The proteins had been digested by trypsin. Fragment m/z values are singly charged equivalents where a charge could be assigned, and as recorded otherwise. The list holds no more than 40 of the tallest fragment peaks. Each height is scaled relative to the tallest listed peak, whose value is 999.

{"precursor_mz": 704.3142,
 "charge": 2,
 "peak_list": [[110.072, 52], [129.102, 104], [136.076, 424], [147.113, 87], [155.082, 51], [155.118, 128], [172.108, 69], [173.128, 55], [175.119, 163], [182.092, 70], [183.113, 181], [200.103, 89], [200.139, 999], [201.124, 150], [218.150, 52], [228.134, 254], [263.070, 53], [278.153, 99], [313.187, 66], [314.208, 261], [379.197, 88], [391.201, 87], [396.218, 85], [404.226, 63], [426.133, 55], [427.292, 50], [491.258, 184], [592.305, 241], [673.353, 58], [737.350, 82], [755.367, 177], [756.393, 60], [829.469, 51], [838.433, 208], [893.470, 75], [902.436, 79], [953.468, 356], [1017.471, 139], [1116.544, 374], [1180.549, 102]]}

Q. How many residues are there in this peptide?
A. 11 amino acid residues.

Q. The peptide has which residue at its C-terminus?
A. Arginine, symbol R.

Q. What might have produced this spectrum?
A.
1) NLYDM(+15.99)YTSTQR | 0.99

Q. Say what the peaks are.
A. 175.119 [y1]; 404.226 [y3]; 491.258 [y4]; 592.305 [y5]; 755.367 [y6]; 228.134 [b2]; 391.201 [b3]; 200.139 [a2]; 263.070 [internal DM(+15.99)]; 426.133 [internal YDM(+15.99)]; 136.076 [Y immonium]

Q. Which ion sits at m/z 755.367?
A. m/z 755.367 is assigned as y6, that is, the last 6 residues (YTSTQR), charge 1+.

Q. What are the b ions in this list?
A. b2 and b3.

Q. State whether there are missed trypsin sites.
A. No.

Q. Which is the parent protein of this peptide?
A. Exocyst complex component 5 (LOC118275830, A0A9R0DE52, Spodoptera frugiperda), residues 306 to 316; it is shared, with other genes numbering 1.